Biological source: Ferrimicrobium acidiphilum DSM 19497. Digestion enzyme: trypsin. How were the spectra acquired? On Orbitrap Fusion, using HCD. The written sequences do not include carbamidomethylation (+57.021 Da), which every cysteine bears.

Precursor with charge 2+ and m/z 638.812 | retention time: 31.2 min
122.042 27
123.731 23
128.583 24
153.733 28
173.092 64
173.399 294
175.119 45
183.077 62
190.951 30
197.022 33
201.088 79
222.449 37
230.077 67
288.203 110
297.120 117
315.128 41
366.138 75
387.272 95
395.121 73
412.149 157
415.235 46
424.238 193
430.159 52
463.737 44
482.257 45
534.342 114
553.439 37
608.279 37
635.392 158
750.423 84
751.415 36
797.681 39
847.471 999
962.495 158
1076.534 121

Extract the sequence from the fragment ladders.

Given a precursor m/z of 638.812 and a charge of 2+, the neutral mass equals 1275.609 Da.

y series, C-terminal residue first, counted from water plus a proton (19.018):
y1 175.119: +156.101 = R
y2 288.203: +113.084 = L/I
y3 387.272: +99.069 = V
y4 534.342: +147.070 = F
y5 635.392: +101.050 = T
y6 750.423: +115.031 = D
y7 847.471: +97.048 = P
y8 962.495: +115.024 = D
y9 1076.534: +114.039 = N
Whole peptide (MH+) minus the last y ion: 200.08 = a gap consistent with A + E

The b series is read from the N-terminus and starts from a proton (1.007):
b2 201.088: +200.081 = a gap consistent with A + E
b3 315.128: +114.040 = N
b4 430.159: +115.031 = D

Result: <200.081>NDPDTFVLR, incomplete where a mass is shown. I and L are not distinguished.

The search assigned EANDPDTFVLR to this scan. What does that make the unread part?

200.081 Da is EA, whose residues add up to 200.080.
Peptide mass: 1275.610 Da (calculated).

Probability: 99%
Fragment matches: y1 (175.119) | y2 (288.203) | y3 (387.272) | y4 (534.342) | y5 (635.392) | y6 (750.423) | y7 (847.471) | y7^2 (424.238) | y8 (962.495) | y9 (1076.534) | b2 (201.088) | b3 (315.128) | b4 (430.159) | y7-18^2 (415.235) | b2-18 (183.077) | b3-18 (297.120) | b4-18 (412.149) | a2 (173.092) | int ND (230.077)